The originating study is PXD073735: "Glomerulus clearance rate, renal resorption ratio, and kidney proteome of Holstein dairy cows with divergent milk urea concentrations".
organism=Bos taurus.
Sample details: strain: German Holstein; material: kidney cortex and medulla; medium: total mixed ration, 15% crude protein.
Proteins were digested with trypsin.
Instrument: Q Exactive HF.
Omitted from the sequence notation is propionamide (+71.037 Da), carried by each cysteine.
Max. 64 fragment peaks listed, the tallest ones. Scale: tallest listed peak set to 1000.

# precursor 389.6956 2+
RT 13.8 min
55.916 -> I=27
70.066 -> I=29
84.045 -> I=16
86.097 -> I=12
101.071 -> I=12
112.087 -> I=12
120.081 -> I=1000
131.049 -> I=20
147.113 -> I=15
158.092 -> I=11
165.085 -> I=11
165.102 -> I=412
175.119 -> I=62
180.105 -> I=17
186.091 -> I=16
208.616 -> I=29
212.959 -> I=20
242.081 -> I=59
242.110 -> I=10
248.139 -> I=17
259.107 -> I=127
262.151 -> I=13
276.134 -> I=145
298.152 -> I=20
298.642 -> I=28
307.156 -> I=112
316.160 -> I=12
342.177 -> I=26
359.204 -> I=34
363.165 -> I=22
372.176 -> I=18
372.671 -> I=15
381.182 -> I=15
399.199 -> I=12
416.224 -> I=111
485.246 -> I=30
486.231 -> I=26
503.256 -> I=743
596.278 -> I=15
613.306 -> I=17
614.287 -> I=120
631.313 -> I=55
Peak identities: y1 (175.119), y2 (262.151), y3 (359.204), y4 (416.224), y4²⁺ (208.616), y5 (503.256), y6 (631.313), y6²⁺ (316.160), b2 (276.134), b3 (363.165), y1-NH3 (158.092), y3-NH3 (342.177), y4-NH3 (399.199), y5-H2O (485.246), y5-NH3 (486.231), y6-H2O (613.306), y6-NH3 (614.287), y6-H2O²⁺ (307.156), b2-NH3 (259.107), a2 (248.139), prec-NH3²⁺ (381.182), imm. P (70.066), imm. Q-NH3 (84.045), imm. Q (101.071), imm. R-NH3 (112.087), imm. F (120.081)
ID: FQSGPSR (0.99)
Modified residues: none
Molecular formula: C33H51N11O11
Precursor error: -0.4 ppm
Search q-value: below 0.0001
Protein: Cubilin (CUBN, F1MKV7)
Residues: 1598-1604
Organism: Bos taurus
Observed mass: 777.377 Da
Order not fixed by the main ion series: none